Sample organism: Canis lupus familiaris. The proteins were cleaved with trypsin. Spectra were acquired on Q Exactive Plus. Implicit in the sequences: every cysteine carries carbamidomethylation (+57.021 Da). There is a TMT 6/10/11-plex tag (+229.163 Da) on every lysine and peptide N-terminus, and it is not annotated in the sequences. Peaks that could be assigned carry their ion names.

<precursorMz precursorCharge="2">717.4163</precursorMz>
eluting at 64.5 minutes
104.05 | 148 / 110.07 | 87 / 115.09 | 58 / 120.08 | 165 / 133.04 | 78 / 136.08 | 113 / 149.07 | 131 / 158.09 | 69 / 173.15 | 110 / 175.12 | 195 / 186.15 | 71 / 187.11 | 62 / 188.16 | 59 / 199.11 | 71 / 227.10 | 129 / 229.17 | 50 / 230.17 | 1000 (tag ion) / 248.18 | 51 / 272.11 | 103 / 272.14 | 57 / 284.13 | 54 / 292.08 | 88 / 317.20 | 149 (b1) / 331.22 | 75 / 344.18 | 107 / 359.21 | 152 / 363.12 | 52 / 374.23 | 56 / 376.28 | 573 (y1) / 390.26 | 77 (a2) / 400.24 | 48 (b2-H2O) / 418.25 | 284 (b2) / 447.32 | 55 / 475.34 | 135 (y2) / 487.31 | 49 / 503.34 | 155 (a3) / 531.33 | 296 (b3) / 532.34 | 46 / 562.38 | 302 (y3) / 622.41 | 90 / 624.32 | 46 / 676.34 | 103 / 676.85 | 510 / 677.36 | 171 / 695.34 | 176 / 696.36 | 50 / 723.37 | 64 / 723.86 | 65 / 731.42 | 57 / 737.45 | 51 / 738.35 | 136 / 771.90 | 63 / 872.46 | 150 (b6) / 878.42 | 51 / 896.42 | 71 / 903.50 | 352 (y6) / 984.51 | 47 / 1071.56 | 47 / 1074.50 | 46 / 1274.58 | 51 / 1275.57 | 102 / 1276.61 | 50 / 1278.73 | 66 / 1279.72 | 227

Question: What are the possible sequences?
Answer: STLPEDSVK, probability 0.99